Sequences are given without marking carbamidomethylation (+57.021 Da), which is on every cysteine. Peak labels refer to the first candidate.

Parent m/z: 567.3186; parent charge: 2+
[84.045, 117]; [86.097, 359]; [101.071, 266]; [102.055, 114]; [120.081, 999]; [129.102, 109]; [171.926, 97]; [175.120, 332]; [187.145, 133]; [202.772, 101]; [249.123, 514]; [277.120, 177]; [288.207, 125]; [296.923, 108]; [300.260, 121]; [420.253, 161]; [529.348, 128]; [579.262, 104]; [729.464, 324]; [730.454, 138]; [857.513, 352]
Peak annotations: 175.120 [y1], 288.207 [y2], 529.348 [y4], 729.464 [y6], 277.120 [b2], 249.123 [a2], 84.045 [immonium E-H2O], 86.097 [immonium L/I], 101.071 [immonium Q], 102.055 [immonium E], 120.081 [immonium F]
Peptide call: FEQSLQILR, firm, 99%
Chemical formula: C51H84N14O15
Theoretical neutral mass: 1132.6241 Da
Precursor mass error: -1.2 ppm
Matched intensity: 71%
Bonds covered: 5 of 8
Source protein: Conserved domain protein (SP_1363, A0A0H2UQG8)
Position in protein: 322-330
Taxon: Streptococcus pneumoniae
Precursor neutral mass: 1132.623 Da
Order taken from the database: F1-E2, S4-L5, Q6-I7

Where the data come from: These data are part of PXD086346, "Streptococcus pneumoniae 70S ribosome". Sample origin: Streptococcus pneumoniae TIGR4. Conditions of this sample: strain: TIGR4; material: purified 70S ribosome; extract: in-gel trypsin digest, three gel slices. The proteins had been digested by trypsin. Spectra were acquired on Q Exactive HF.